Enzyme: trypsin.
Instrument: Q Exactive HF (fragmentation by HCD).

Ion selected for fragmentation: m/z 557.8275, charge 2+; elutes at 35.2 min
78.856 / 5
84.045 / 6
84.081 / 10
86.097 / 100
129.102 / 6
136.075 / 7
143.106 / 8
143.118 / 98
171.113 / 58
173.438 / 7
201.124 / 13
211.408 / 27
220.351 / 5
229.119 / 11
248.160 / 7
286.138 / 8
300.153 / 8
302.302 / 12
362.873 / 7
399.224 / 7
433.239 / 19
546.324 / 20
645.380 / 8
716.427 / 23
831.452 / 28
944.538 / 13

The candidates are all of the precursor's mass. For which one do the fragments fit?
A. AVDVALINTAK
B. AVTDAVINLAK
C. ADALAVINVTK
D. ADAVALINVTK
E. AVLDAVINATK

E
Matching b and y ions: 5 for A, 2 for B, 1 for C, 1 for D and 8 for E.

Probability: 0.99
Ion assignments: 86.097 (imm(L/I)), 143.118 (a2), 171.113 (b2), 831.452 (y8), 716.427 (y7), 546.324 (y5), 433.239 (y4), 944.538 (y9), 201.124 (int LD-CO), 229.119 (int LD), 84.081 (imm(K-NH3)), 300.153 (int LDA), 286.138 (int DAV), 248.160 (y2), 399.224 (b4), 129.102 (y1-H2O)